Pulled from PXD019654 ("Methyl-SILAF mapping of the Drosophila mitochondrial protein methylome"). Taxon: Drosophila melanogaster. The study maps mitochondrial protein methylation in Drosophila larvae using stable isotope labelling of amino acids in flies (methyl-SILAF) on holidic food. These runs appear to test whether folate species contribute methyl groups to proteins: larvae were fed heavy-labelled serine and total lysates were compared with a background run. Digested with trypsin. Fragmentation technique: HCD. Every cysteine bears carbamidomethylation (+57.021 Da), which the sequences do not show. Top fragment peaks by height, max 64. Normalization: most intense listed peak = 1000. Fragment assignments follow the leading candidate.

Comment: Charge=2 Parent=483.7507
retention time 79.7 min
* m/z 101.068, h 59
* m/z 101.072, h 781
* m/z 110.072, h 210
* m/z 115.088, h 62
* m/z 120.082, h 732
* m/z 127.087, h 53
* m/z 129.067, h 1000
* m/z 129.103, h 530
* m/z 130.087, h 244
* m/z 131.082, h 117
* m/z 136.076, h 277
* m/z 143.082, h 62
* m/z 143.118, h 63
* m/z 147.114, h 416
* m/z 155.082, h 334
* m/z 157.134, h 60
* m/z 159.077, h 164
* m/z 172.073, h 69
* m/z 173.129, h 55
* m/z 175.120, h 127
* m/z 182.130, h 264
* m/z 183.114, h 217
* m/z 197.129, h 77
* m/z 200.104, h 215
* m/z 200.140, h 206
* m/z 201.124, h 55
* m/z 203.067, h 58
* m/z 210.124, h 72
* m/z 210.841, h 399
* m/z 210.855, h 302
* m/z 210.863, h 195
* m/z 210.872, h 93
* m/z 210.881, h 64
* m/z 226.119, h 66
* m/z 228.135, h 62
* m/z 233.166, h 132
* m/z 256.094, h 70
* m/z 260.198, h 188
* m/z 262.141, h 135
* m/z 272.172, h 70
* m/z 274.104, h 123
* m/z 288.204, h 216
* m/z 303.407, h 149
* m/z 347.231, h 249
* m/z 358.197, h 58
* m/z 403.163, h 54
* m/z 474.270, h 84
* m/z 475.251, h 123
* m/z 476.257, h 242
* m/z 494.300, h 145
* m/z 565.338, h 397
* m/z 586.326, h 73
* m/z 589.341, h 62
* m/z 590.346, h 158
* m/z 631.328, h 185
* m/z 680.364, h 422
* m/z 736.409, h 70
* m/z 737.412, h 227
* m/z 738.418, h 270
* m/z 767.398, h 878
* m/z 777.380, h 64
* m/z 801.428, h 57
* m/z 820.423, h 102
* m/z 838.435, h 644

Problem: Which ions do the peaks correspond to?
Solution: b2 129.067, y7 767.398, a2 101.072, imm F 120.082, y8 838.435, y1-H2O 129.103, y6 680.364, y1 147.114, y5 565.338, y3 347.231, y1-NH3 130.087, int SL-H2O 183.114, b3 200.104, y2 260.198, int AS 159.077, y4 494.300, int ASD 274.104, int AS-CO 131.082, y8-H2O 820.423, int ASD-H2O 256.094, int AA 143.082, int AA-CO 115.088, int SD 203.067, int SL 201.124, int SL-CO 173.129

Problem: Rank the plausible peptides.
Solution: {"GAASDAFSLK": "99%"}

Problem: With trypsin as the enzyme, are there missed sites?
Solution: There are none.